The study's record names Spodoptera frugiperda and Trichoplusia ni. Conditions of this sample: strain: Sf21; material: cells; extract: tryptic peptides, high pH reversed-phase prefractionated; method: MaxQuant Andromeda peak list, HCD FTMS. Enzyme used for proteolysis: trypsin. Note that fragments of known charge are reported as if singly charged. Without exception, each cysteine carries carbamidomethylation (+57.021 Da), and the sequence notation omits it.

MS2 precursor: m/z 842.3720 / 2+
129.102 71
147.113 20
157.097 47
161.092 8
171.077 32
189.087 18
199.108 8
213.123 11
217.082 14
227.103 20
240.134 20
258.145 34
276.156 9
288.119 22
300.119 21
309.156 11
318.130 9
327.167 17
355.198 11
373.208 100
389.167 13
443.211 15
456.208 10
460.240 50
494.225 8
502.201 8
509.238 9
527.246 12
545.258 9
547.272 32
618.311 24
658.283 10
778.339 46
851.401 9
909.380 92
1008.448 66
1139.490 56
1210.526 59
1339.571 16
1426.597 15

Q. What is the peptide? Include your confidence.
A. GVTSEAMVMCASSPEK
Chance of being right: 0.99

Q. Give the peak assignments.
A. 129.102 [a2], 147.113 [y1], 157.097 [b2], 161.092 [internal TS-28], 171.077 [internal TS-18], 189.087 [internal TS], 199.108 [internal PE-28], 217.082 [internal SE], 227.103 [internal PE], 240.134 [b3-18], 258.145 [b3], 276.156 [y2], 288.119 [internal SEA], 300.119 [internal TSE-18], 318.130 [internal TSE], 327.167 [b4-18], 355.198 [y3-18], 373.208 [y3], 389.167 [internal TSEA], 443.211 [y4-17], 456.208 [b5-18], 460.240 [y4], 527.246 [b6-18], 545.258 [b6], 547.272 [y5], 618.311 [y6], 658.283 [b7-18], 778.339 [y7], 909.380 [y8], 1008.448 [y9], 1139.490 [y10], 1210.526 [y11], 1339.571 [y12], 1426.597 [y13]

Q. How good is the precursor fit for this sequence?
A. Since the calculated m/z is 842.3730, the error works out to -1.1 ppm.

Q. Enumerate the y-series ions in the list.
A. y1, y2, y3, y4, y5, y6, y7, y8, y9, y10, y11, y12 and y13.